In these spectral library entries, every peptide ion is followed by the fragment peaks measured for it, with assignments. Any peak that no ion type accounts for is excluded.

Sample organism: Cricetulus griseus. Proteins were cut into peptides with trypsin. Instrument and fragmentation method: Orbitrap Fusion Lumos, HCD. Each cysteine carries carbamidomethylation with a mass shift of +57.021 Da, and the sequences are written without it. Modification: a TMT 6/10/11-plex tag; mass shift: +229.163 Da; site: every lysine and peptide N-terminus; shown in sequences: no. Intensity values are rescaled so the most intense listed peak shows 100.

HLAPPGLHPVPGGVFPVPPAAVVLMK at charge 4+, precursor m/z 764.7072
120.081 [29%] "imm F"
230.170 [56%] "whole tag"
240.134 [30%] "internal PAA"
266.150 [43%] "internal APP"
311.172 [20%] "internal VPGG"
337.188 [74%] "internal PPAA"
339.203 [21%] "internal PAAV"
367.230 [25%] "b1"
376.276 [68%] "y1"
436.255 [46%] "internal PPAAV"
458.240 [21%] "internal PGGVF"
480.314 [32%] "b2"
507.317 [98%] "y2"
526.814 [49%] "b8^2"
551.351 [74%] "b3"
577.863 [70%] "y9^2"
620.401 [100%] "y3"
624.875 [63%] "b10^2"
719.469 [70%] "y4"
730.423 [32%] "b13^2"
730.924 [32%] "b13^2+i"
779.958 [56%] "b14^2"
818.537 [20%] "y5"
853.491 [68%] "b15^2"
915.561 [31%] "b7"
951.552 [18%] "b17^2"
1052.621 [36%] "b8"
1057.665 [25%] "y8"
1154.718 [22%] "y9"
1248.742 [26%] "b10"
Confidence in the match: 99%